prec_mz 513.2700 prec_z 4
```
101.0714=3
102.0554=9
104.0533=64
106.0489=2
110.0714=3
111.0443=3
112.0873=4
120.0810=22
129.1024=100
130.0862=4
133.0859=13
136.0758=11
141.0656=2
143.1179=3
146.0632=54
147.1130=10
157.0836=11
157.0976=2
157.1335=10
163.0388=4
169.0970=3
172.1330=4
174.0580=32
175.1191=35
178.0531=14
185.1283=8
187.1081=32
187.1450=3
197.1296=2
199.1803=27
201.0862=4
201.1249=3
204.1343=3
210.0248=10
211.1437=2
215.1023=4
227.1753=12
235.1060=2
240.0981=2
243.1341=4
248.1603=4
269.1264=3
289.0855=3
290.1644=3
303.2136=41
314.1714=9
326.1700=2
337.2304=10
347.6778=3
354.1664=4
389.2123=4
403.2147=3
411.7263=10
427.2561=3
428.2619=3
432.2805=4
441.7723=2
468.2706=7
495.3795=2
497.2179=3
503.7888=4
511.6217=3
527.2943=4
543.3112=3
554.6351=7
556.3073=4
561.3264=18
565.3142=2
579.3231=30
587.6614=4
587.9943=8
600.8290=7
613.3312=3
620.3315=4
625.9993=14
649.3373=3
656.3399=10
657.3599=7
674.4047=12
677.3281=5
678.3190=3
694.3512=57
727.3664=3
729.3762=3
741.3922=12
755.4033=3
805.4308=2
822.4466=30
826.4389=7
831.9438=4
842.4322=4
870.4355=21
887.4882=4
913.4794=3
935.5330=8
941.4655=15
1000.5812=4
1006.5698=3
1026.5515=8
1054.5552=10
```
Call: (+43.01)-MDVERLQEALKDFEKR
Probability correct: 90%
Other candidates: none found
Mods: carbamylation on the N-terminus; Elemental formula: C87H144N26O29S; Calculated mass: 2049.0313 Da; Intensity explained: 39%; Precursor neutral mass: 2049.051 Da; Order taken from the database: R5-E8, F13-E14
Fragment ions:
ion	m/z
y1	175.1191
y2	303.2136
y4	579.3231
y4^2+	290.1644
y5	694.3512
y5^2+	347.6778
y6	822.4466
y6^2+	411.7263
y7	935.5330
y7^2+	468.2706
y8	1006.5698
y8^2+	503.7888
y12^3+	511.6217
y13^3+	554.6351
y14^3+	587.6614
y15^3+	625.9993
y5-NH3	677.3281
y6-NH3	805.4308
y6-NH3^2+	403.2147
b12-H2O^2+	727.3664
internal EAL	314.1714
internal ERLQ	527.2943
immonium Q	101.0714
immonium E	102.0554
immonium M	104.0533
immonium R-NH3	112.0873
immonium F	120.0810
y14^3+ isotope	587.9943

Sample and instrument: Source species: Homo sapiens. Sample conditions: material: peripheral blood mononuclear cells; treatment: inflammatory stimulation plus dexamethasone; extract: nuclear proteins; method: Q Exactive LC-MS/MS. Enzymatic digestion was performed using trypsin. MS/MS fragmentation: HCD.